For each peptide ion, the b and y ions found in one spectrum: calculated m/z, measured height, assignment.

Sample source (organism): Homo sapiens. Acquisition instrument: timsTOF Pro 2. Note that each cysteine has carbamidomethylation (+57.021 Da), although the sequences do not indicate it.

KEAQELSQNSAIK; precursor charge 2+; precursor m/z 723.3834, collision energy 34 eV
[260.197, 50%](y2) [329.182, 83%](b3) [418.266, 67%](y4) [457.241, 88%](b4) [586.283, 100%](b5) [660.367, 95%](y6) [699.367, 21%](b6) [747.400, 74%](y7)
[786.399, 46%](b7) [860.484, 64%](y8) [914.458, 69%](b8) [989.526, 100%](y9) [1028.501, 50%](b9) [1115.533, 53%](b10) [1117.585, 69%](y10) [1186.570, 69%](b11)
[1188.622, 61%](y11) [1299.654, 50%](b12) [1317.664, 60%](y12)

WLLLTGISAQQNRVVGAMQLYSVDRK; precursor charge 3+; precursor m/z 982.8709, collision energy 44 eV
[300.171, 69%](b2) [303.214, 40%](y2) [413.255, 65%](b3) [418.241, 23%](y3) [440.748, 59%](y7²⁺) [526.339, 58%](b4) [604.341, 31%](y5) [605.816, 36%](y10²⁺)
[627.386, 69%](b5) [684.408, 53%](b6) [767.405, 36%](y6) [797.492, 76%](b7) [811.446, 44%](y14²⁺) [868.467, 45%](y15²⁺) [868.994, 54%](b16²⁺) [880.489, 14%](y7)
[884.524, 21%](b8) [955.561, 12%](b9) [996.526, 35%](y17²⁺) [1008.547, 25%](y8) [1032.044, 68%](y18²⁺) [1034.062, 47%](b19²⁺) [1075.560, 54%](y19²⁺) [1132.102, 62%](y20²⁺)
[1160.613, 100%](y21²⁺) [1211.137, 39%](y22²⁺) [1211.678, 45%](b11) [1267.646, 11%](y11) [1267.679, 38%](y23²⁺) [1322.699, 30%](b24²⁺) [1324.221, 30%](y24²⁺) [1325.721, 44%](b12)
[1366.715, 36%](y12) [1465.783, 26%](y13)

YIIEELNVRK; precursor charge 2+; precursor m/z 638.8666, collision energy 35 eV
[277.155, 21%](b2) [390.239, 18%](b3) [402.282, 15%](y3) [516.325, 18%](y4) [519.281, 20%](b4) [629.409, 15%](y5) [648.324, 37%](b5) [758.452, 31%](y6)
[761.408, 6%](b6) [887.495, 46%](y7) [1000.579, 100%](y8) [1113.663, 21%](y9)

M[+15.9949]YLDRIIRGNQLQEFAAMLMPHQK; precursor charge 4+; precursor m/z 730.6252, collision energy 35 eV
[320.665, 58%](y5²⁺) [377.207, 77%](y6²⁺) [412.230, 38%](y3) [442.728, 69%](y7²⁺) [478.246, 100%](y8²⁺) [509.283, 72%](y4) [539.297, 45%](b8²⁺) [587.299, 69%](y10²⁺)
[640.324, 58%](y5) [688.859, 70%](b11²⁺) [745.401, 57%](b12²⁺) [753.408, 53%](y6) [809.430, 59%](b13²⁺) [873.951, 50%](b14²⁺) [884.448, 51%](y7) [921.953, 77%](y16²⁺)
[947.486, 58%](b15²⁺) [955.485, 28%](y8) [983.004, 81%](b16²⁺) [1018.523, 98%](b17²⁺) [1026.522, 41%](y9) [1084.043, 42%](b18²⁺) [1140.585, 42%](b19²⁺)

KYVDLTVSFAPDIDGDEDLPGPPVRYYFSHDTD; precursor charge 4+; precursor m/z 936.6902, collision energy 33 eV
[391.234, 31%](b3) [410.234, 3%](b7²⁺) [453.750, 49%](b8²⁺) [527.284, 46%](b9²⁺) [562.803, 100%](b10²⁺) [574.210, 9%](y5) [611.329, 51%](b11²⁺) [619.345, 22%](b5)
[668.843, 25%](b12²⁺) [720.393, 32%](b6) [725.385, 39%](b13²⁺) [748.844, 26%](y12²⁺) [777.355, 25%](y13²⁺) [782.898, 26%](b14²⁺) [811.409, 47%](b15²⁺) [819.461, 16%](b7)
[825.881, 69%](y14²⁺) [906.493, 42%](b8) [933.444, 40%](b17²⁺) [939.936, 33%](y16²⁺) [990.957, 20%](b18²⁺) [1004.458, 36%](y17²⁺) [1047.499, 7%](b19²⁺) [1053.562, 48%](b9)
[1061.971, 39%](y18²⁺) [1090.482, 33%](y19²⁺) [1124.599, 44%](b10) [1147.995, 46%](y20²⁺) [1262.051, 12%](y22²⁺) [1310.577, 27%](y23²⁺) [1346.096, 60%](y24²⁺) [1553.702, 15%](y13)

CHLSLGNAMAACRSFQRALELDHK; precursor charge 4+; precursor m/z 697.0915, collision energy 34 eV
[284.172, 64%](y2) [298.097, 62%](b2) [399.199, 66%](y3) [411.181, 52%](b3) [498.213, 69%](b4) [668.318, 17%](b6) [830.423, 100%](y13²⁺) [1088.031, 52%](y19²⁺)

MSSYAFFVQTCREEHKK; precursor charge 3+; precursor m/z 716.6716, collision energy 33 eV
[219.080, 5%](b2) [275.208, 6%](y2) [306.112, 8%](b3) [412.267, 11%](y3) [469.175, 7%](b4) [493.745, 6%](y7²⁺) [540.212, 10%](b5) [541.309, 4%](y4)
[544.269, 4%](y8²⁺) [608.299, 12%](y9²⁺) [657.833, 16%](y10²⁺) [670.352, 4%](y5) [687.281, 5%](b6) [731.367, 43%](y11²⁺) [804.353, 1%](b13²⁺) [804.901, 60%](y12²⁺)
[826.453, 1%](y6) [834.349, 5%](b7) [840.420, 68%](y13²⁺) [921.951, 38%](y14²⁺) [933.417, 3%](b8) [937.403, 3%](b15²⁺) [965.467, 100%](y15²⁺) [986.484, 3%](y7)
[1001.451, 4%](b16²⁺) [1008.983, 92%](y16²⁺) [1061.476, 3%](b9) [1087.531, 5%](y8) [1215.590, 5%](y9) [1314.658, 3%](y10) [1461.727, 2%](y11)